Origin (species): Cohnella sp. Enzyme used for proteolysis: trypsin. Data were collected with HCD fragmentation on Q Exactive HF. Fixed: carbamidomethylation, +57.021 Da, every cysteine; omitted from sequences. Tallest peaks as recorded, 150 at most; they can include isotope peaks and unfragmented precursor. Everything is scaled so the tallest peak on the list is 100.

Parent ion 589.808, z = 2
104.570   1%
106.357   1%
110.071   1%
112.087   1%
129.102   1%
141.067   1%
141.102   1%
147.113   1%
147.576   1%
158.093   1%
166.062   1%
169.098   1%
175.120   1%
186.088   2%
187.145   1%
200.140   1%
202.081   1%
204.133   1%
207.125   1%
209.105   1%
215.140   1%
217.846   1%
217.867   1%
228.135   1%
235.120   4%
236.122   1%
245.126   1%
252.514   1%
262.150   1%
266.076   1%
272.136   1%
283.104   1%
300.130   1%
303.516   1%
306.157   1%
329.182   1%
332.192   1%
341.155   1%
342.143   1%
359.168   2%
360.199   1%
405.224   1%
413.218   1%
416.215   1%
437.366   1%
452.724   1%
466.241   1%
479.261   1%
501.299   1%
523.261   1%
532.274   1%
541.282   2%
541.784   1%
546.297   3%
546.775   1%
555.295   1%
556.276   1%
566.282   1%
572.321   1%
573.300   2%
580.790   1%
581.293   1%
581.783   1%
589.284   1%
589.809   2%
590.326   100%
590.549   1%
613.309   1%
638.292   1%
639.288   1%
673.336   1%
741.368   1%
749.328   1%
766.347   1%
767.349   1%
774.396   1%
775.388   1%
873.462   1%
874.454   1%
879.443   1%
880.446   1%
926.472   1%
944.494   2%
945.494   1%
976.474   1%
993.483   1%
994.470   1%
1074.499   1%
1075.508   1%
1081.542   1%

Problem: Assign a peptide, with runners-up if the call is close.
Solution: PHAVTGHFGAGK [0.99]

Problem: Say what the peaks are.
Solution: 235.12 b2; 944.49 y10; 541.28 y11(2+); 589.81 p(2+); 186.09 int. GAG; 873.46 y9; 541.78 y11(2+) M+1; 774.40 y8; 945.49 y10 M+1; 110.07 immonium H; 306.16 b3; 479.26 y5; 329.18 int. AVTG; 207.13 a2; 673.34 y7; 129.10 y1-H2O; 204.13 y2; 147.11 y1; 532.27 y11-H2O(2+); 332.19 y4; 1081.54 y11; 452.72 b9(2+); 405.22 b4; 926.47 y10-H2O; 236.12 b2 M+1

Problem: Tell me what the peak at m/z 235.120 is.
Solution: At m/z 235.120: b2, corresponding to the first 2 residues (PH), charge 1+.

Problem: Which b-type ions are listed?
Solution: b2, b3, b4 and b9.

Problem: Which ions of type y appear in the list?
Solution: y1, y2, y4, y5, y7, y8, y9, y10 and y11.